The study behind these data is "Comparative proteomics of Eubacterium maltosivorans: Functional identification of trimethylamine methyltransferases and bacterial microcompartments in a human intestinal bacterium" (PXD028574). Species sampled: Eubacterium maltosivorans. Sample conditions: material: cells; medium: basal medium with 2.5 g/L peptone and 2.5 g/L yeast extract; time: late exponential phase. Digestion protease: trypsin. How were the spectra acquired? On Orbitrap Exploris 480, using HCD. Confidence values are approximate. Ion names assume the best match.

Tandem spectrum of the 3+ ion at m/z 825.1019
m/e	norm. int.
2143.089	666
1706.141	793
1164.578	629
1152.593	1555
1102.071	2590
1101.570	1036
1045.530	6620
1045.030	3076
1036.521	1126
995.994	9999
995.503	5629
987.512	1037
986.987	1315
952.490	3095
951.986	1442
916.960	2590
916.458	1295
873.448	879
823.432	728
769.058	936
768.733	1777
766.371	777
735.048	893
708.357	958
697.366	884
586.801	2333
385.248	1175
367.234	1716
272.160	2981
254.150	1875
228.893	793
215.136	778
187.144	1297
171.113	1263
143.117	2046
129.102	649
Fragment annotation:
| m/z | ion |
|---|---|
| 586.801 | y11(2+) |
| 708.357 | y13(2+) |
| 916.458 | y17(2+) |
| 951.986 | y18(2+) |
| 995.503 | y19(2+) |
| 1045.030 | y20(2+) |
| 1101.570 | y21(2+) |
| 171.113 | b2 |
| 272.160 | b3 |
| 385.248 | b4 |
| 129.102 | y1-18 |
| 986.987 | y19-17(2+) |
| 1036.521 | y20-17(2+) |
| 254.150 | b3-18 |
| 367.234 | b4-18 |
| 143.117 | a2 |
| 916.960 | y17(2+) isotope |
| 952.490 | y18(2+) isotope |
| 1045.530 | y20(2+) isotope |
| 1102.071 | y21(2+) isotope |
Top hit: GITLVSASTLDKDLRDQVENGGGK - 90%
Mods: none; Mass error: +0.8 ppm; Explained intensity: 65%; Bonds covered: 8 of 23; Protein match: Large ribosomal subunit protein uL18 (rplR, A0A4P9C8C1); Location: 50-73; Neutral mass: 2472.284 Da